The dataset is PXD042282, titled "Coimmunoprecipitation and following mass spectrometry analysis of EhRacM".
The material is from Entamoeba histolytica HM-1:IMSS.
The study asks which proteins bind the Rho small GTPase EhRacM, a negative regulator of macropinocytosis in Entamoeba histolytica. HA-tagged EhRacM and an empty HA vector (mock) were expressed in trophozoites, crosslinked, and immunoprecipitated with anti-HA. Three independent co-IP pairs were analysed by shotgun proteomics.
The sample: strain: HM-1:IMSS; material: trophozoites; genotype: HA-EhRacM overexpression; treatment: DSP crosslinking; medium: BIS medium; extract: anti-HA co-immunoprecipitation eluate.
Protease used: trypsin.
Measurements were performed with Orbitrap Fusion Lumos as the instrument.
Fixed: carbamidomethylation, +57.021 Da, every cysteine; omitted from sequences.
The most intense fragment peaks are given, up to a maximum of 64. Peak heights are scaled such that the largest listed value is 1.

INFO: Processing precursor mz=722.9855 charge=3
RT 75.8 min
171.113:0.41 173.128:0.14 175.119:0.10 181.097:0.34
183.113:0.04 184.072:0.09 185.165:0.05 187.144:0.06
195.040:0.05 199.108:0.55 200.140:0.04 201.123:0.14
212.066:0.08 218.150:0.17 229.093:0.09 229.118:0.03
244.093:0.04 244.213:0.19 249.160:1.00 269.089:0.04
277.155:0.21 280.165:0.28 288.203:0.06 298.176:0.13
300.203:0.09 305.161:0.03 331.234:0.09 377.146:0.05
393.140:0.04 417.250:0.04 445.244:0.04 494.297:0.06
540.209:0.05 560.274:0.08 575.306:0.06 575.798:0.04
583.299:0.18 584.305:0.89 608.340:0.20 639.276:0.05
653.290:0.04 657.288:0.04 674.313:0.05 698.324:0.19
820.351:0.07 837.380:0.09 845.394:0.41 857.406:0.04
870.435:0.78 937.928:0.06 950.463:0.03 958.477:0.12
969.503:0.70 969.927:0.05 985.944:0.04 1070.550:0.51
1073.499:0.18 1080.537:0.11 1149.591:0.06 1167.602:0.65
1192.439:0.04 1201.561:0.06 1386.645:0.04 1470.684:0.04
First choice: NNGGGPHM[+15.9949]NAQDIFDNFFR
Match confidence: 90%
Bond coverage: 9 of 18
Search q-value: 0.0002
From protein: DnaJ family protein (EHI_022950, C4LUK8)
Protein positions: 85-103
Species: Entamoeba histolytica
Order not shown by the fragments: G3-M8, N9-A10, N16-F18
Peaks accounted for:
171.113:0.41(unassigned) 173.128:0.14(unassigned) 175.119:0.10(y1) 181.097:0.34(unassigned)
183.113:0.04(unassigned) 184.072:0.09(unassigned) 185.165:0.05(unassigned) 187.144:0.06(unassigned)
195.040:0.05(unassigned) 199.108:0.55(unassigned) 200.140:0.04(unassigned) 201.123:0.14(unassigned)
212.066:0.08(b2-NH3) 218.150:0.17(unassigned) 229.093:0.09(b2) 229.118:0.03(unassigned)
244.093:0.04(unassigned) 244.213:0.19(unassigned) 249.160:1.00(unassigned) 269.089:0.04(b3-NH3)
277.155:0.21(unassigned) 280.165:0.28(unassigned) 288.203:0.06(unassigned) 298.176:0.13(unassigned)
300.203:0.09(unassigned) 305.161:0.03(y2-NH3) 331.234:0.09(unassigned) 377.146:0.05(unassigned)
393.140:0.04(unassigned) 417.250:0.04(unassigned) 445.244:0.04(unassigned) 494.297:0.06(unassigned)
540.209:0.05(unassigned) 560.274:0.08(unassigned) 575.306:0.06(unassigned) 575.798:0.04(unassigned)
583.299:0.18(y4) 584.305:0.89(unassigned) 608.340:0.20(unassigned) 639.276:0.05(unassigned)
653.290:0.04(unassigned) 657.288:0.04(unassigned) 674.313:0.05(unassigned) 698.324:0.19(y5)
820.351:0.07(unassigned) 837.380:0.09(unassigned) 845.394:0.41(y6) 857.406:0.04(unassigned)
870.435:0.78(unassigned) 937.928:0.06(y17-CH4SO 2+) 950.463:0.03(unassigned) 958.477:0.12(y7)
969.503:0.70(unassigned) 969.927:0.05(y17 2+) 985.944:0.04(unassigned) 1070.550:0.51(unassigned)
1073.499:0.18(y8) 1080.537:0.11(unassigned) 1149.591:0.06(unassigned) 1167.602:0.65(unassigned)
1192.439:0.04(b12-NH3) 1201.561:0.06(y9) 1386.645:0.04(y11) 1470.684:0.04(unassigned)